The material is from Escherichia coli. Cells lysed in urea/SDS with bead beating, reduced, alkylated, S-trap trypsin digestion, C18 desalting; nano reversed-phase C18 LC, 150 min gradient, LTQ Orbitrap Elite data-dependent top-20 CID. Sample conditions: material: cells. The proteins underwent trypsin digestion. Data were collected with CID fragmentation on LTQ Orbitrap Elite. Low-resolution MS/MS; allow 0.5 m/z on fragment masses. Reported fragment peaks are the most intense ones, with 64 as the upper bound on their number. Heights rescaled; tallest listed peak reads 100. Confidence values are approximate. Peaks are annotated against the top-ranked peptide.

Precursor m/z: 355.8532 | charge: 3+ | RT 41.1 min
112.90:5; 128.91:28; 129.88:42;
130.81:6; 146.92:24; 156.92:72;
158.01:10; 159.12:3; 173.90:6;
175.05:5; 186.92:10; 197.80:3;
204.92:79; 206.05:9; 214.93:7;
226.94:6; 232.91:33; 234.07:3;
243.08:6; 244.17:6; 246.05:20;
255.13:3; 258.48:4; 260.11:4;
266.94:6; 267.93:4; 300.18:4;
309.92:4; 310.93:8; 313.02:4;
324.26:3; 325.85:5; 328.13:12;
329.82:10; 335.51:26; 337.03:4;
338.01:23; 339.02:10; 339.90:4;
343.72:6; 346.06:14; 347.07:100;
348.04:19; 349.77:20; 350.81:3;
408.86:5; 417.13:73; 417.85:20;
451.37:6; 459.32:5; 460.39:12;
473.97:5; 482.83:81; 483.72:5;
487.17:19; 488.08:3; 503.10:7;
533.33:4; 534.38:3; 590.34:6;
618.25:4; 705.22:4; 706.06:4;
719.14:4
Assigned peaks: 128.91 = y1-H2O | 146.92 = y1 | 204.92 = a2 | 214.93 = b2-H2O | 232.91 = b2 | 246.05 = y2 | 347.07 = y3 | 349.77 = p-H2O 3+ | 417.13 = y7 2+ | 460.39 = b8 2+ | 482.83 = y8 2+ | 590.34 = y5 | 705.22 = y6 | 719.14 = b6
Candidate: TMKDGWTVK, probability 99%
Intensity explained: 51%
Backbone bonds with an ion: 7 of 8
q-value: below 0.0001
Protein match: Methionine aminopeptidase (map, P0AE20)
Organism: Escherichia coli